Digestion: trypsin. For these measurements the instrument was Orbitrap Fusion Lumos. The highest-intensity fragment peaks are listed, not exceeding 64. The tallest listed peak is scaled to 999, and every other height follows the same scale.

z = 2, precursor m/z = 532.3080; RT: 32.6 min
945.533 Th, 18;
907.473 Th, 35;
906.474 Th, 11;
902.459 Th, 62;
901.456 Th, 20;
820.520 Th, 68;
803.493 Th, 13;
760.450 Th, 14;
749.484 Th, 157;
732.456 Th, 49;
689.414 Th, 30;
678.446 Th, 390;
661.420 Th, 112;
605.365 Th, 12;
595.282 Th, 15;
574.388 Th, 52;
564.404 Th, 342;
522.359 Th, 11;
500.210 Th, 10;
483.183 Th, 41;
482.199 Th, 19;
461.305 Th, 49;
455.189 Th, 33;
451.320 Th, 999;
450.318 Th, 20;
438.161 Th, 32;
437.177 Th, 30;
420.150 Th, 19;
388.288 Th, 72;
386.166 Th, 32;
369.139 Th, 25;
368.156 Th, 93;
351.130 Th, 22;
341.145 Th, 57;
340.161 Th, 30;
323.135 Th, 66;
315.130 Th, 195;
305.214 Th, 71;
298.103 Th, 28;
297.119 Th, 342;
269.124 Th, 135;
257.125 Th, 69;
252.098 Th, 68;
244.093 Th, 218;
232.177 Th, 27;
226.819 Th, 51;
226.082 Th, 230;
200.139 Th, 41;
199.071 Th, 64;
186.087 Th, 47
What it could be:
#1 ENAANIK(+304.21), very strong
Modified residues: a TMTpro tag on K7
Formula: C39[13C]7H79N11[15N]2O15
Calculated mass: 1062.5994 Da
Intensity explained: 77%
Cleavages seen: 5 of 6
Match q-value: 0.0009
Observed mass: 1062.601 Da
Residues the ladder does not order: E1-N2
Fragment assignments:
  186.087 int. NA
  226.082 b2-H2O
  244.093 b2
  257.125 int. NAA
  297.119 b3-H2O
  298.103 b3-NH3
  305.214 whole tag
  315.130 b3
  368.156 b4-H2O
  369.139 b4-NH3
  386.166 b4
  451.320 y1
  482.199 b5-H2O
  483.183 b5-NH3
  500.210 b5
  564.404 y2
  595.282 b6-H2O
  661.420 y3-NH3
  678.446 y3
  732.456 y4-NH3
  749.484 y4
  803.493 y5-NH3
  820.520 y5